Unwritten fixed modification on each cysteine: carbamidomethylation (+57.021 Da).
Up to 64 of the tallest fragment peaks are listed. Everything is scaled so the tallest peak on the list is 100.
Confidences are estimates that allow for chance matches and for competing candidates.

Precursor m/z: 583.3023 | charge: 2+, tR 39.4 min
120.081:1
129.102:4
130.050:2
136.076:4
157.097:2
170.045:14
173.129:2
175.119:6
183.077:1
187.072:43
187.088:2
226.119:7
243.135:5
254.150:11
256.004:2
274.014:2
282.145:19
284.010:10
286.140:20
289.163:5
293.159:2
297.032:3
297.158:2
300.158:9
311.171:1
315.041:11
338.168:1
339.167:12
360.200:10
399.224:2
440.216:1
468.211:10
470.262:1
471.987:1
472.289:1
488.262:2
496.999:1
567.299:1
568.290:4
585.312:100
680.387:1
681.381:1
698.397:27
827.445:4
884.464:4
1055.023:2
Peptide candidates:
#1 (pyro)-QAVGELPQANR 99%
Mass error: +1.1 ppm | Share of listed intensity explained: 83% | Bonds covered: 9 of 10 | Protein match: Rac GTPase-activating protein 1 (RACGAP1, Q9H0H5) | Protein positions: 460-470 | Taxon: Homo sapiens | Precursor neutral mass: 1164.590 Da | Order taken from the database: Q1-A2
Peak annotations:
120.081:1 "?"
129.102:4 "internal VG-CO"
130.050:2 "?"
136.076:4 "?"
157.097:2 "internal VG"
170.045:14 "?"
173.129:2 "?"
175.119:6 "y1"
183.077:1 "b2"
187.072:43 "internal GE"
187.088:2 "?"
226.119:7 "internal PQ"
243.135:5 "internal EL"
254.150:11 "a3"
256.004:2 "?"
274.014:2 "?"
282.145:19 "b3"
284.010:10 "?"
286.140:20 "internal VGE"
289.163:5 "y2"
293.159:2 "y5++"
297.032:3 "?"
297.158:2 "internal PQA"
300.158:9 "internal GEL"
311.171:1 "a4"
315.041:11 "?"
338.168:1 "?"
339.167:12 "b4"
360.200:10 "y3"
399.224:2 "internal VGEL"
440.216:1 "a5"
468.211:10 "b5"
470.262:1 "?"
471.987:1 "?"
472.289:1 "?"
488.262:2 "y4"
496.999:1 "?"
567.299:1 "?"
568.290:4 "y5-NH3"
585.312:100 "y5"
680.387:1 "?"
681.381:1 "?"
698.397:27 "y6"
827.445:4 "y7"
884.464:4 "y8"
1055.023:2 "?"

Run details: The sample is from Homo sapiens. Precursors were fragmented using HCD.